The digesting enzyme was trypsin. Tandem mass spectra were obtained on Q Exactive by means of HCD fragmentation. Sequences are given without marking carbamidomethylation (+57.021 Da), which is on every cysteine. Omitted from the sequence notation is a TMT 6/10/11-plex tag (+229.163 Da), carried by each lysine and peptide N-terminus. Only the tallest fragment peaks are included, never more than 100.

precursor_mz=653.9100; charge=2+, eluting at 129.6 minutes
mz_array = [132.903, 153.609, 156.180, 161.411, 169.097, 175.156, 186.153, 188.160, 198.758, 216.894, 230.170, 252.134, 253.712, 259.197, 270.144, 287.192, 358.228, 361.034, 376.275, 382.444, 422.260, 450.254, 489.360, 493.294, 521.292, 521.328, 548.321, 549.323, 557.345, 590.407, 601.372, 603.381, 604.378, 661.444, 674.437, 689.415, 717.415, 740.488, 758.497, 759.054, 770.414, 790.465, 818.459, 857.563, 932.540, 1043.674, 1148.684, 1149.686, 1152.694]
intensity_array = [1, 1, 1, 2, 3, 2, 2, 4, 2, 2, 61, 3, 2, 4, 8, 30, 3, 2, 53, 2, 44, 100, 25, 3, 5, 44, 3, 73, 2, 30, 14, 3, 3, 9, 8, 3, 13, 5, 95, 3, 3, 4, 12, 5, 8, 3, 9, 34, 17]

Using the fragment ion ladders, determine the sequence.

The precursor has m/z 653.9100 and charge 2+, which gives a neutral mass of 1305.805 Da.

Take water plus a proton (19.018) as the start and read the y series from the C-terminus:
y1 376.275: +357.257 = K(+229.16)
y2 489.360: +113.085 = L/I
y3 590.407: +101.047 = T
y4 661.444: +71.037 = A
y5 758.497: +97.053 = P
y6 857.563: +99.066 = V
From the last y ion to the whole peptide (MH+): 449.25 = perhaps G + Y, after taking off the terminal +229.16 (order unknown)

b series, N-terminal end first, starting from the mass of a proton (1.007):
b1 287.192: +286.185 = G with the terminal +229.16
b2 450.254: +163.062 = Y
b3 549.323: +99.069 = V
b5 717.415: +168.092 = perhaps A + P (order unknown)
b6 818.459: +101.044 = T
MH+ minus water minus the last b ion: 470.34 = perhaps K(+229.16) + L/I (order unknown)

GYVPATIK matches; calculated mass 1305.806 Da. The steps do not tell L from I, so the letters chosen there are not shown by the ladders.

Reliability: very strong
Fragment annotation: [(376.28, "y1"), (489.36, "y2"), (590.41, "y3"), (661.44, "y4"), (758.50, "y5"), (857.56, "y6"), (287.19, "b1"), (450.25, "b2"), (549.32, "b3"), (717.42, "b5"), (818.46, "b6"), (740.49, "y5-H2O"), (259.20, "a1"), (422.26, "a2"), (521.33, "a3"), (689.42, "a5"), (790.47, "a6"), (169.10, "int(PA)"), (252.13, "int(PAT-H2O)"), (270.14, "int(PAT)"), (230.17, "intact tag")]